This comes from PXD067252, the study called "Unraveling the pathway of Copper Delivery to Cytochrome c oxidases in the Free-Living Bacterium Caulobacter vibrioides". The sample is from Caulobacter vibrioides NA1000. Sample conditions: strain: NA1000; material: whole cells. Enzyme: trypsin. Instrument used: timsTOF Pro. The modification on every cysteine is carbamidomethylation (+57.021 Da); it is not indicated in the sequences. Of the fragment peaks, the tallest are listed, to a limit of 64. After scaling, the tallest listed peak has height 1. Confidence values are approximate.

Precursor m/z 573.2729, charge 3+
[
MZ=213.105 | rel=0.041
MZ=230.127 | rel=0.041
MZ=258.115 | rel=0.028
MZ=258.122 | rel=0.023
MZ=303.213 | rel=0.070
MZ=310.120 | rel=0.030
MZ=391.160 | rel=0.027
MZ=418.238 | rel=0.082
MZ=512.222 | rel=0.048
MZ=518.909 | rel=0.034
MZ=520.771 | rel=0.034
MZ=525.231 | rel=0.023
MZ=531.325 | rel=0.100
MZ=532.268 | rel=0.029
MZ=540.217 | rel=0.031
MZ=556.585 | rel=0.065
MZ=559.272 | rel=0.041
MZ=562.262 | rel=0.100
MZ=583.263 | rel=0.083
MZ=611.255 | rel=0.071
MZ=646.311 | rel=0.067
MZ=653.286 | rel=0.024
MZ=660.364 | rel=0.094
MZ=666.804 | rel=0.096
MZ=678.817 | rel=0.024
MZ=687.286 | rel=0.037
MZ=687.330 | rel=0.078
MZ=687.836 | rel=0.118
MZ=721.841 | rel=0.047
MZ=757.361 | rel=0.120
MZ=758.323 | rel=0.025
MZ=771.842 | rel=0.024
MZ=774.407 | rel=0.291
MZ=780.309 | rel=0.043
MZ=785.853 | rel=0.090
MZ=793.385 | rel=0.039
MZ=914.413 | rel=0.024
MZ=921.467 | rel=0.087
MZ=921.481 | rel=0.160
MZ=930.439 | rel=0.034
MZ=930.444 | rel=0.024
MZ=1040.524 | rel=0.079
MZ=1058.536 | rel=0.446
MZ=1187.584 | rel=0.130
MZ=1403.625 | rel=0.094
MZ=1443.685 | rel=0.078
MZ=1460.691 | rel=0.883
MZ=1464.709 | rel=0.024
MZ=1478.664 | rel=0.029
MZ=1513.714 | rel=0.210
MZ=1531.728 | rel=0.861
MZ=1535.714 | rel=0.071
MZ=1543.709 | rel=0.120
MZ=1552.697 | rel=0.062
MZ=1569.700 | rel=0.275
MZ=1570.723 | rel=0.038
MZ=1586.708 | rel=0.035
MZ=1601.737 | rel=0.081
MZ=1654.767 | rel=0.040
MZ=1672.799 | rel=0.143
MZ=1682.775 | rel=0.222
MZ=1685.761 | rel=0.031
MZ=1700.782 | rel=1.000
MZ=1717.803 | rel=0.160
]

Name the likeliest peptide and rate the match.
WASWEHFNELDRK, 99%

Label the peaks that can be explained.
y2 303.213 | y3 418.238 | y4 531.325 | y5 660.364 | y6 774.407 | y7 921.481 | y8 1058.536 | y9 1187.584 | y10^2 687.330 | y11 1460.691 | y12 1531.728 | b2 258.122 | y8-H2O 1040.524 | y8-H2O^2 520.771 | y10-NH3^2 678.817 | y11-NH3 1443.685 | y11-H2O^2 721.841 | y12-H2O 1513.714 | y12-H2O^2 757.361 | a2 230.127 | precursor 1717.803 | internal FNE 391.160 | internal SWEH 540.217 | y10^2 M+1 687.836

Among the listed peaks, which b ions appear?
b2.